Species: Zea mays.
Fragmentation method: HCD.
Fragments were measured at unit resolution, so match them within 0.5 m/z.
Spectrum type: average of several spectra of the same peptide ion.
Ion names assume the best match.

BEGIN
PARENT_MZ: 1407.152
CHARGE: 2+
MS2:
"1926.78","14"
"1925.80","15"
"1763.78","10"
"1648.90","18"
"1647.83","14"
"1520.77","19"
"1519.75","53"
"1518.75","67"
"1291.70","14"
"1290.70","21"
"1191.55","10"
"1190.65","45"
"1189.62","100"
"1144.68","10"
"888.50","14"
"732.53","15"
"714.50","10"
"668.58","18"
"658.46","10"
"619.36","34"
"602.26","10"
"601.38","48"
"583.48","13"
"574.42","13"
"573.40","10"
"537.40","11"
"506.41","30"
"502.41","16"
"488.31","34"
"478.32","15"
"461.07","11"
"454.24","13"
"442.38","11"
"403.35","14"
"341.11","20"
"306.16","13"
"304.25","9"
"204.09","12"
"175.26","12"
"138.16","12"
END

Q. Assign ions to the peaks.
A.
1189.62 y10
1518.75 y13
1519.75 y13 iso1
601.38 b6-H2O
1190.65 y10 iso1
619.36 b6
488.31 b5-H2O
506.41 b5
1290.70 y11
1648.90 y14 iso1
502.41 y4
478.32 a5
732.53 b7
1925.80 y16
1647.83 y14
888.50 b9
1926.78 y16 iso1
403.35 y3
1291.70 y11 iso1
306.16 b3
175.26 y1
714.50 b7-H2O
602.26 b6-H2O iso1
304.25 y2

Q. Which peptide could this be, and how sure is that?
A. TGM(+15.99)SLIIGVYDEPMTPGQC(+57.02)NMVVER
Confidence in the match: firm

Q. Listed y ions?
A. y1, y2, y3, y4, y10, y11, y13, y14 and y16.